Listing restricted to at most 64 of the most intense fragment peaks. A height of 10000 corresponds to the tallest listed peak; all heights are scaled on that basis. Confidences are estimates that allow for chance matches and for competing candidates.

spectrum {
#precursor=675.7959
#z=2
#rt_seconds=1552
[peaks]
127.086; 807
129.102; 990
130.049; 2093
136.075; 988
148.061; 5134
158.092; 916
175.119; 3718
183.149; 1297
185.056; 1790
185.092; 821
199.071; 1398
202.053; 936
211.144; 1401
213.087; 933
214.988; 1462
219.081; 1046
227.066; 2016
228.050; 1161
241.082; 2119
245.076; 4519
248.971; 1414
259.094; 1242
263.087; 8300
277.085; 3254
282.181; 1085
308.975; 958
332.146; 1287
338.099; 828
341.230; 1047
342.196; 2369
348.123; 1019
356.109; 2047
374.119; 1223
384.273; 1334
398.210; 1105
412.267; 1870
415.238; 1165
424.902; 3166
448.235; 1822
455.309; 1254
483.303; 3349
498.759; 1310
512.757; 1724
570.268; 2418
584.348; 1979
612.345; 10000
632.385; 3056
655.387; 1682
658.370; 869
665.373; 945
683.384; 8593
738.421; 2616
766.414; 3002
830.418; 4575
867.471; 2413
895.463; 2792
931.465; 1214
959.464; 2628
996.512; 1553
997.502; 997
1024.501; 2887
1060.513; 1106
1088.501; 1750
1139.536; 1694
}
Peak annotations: y1 = 148.061, y2 = 263.087, b3 = 341.230, b4 = 412.267, b5 = 483.303, b6 = 612.345, b7 = 683.384, b7 2+ = 342.196, b8 = 830.418, b9 = 959.464, b10 = 1088.501, y1-H2O = 130.049, y2-H2O = 245.076, y3-H2O = 374.119, b7-H2O = 665.373, b9-CH4SO = 895.463, b10-CH4SO = 1024.501, b11-CH4SO = 1139.536, a4 = 384.273, a5 = 455.309, a6 = 584.348, a7 = 655.387, a9 = 931.465, a10 = 1060.513, internal-AM(+15.99) = 219.081, internal-EE-H2O = 241.082, internal-EE = 259.094, internal-M(+15.99)E = 277.085, internal-EAM(+15.99) = 348.123
Sequence: RLAAAEAM(+15.99)EEDE
Certainty: 0.99
Mods: oxidation on M8
Precursor error: +0.2 ppm
Bond coverage: 9 of 11
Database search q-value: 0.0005
From protein: Ribosomal protein L5 (PTSG_07253, F2UEH8)
Protein positions: 318-329
Taxon: Salpingoeca rosetta
Neutral mass: 1349.577 Da
Order not fixed by the main ion series: R1-A3

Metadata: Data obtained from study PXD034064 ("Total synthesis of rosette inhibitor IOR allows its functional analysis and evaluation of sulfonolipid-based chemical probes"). The sample was digested using trypsin.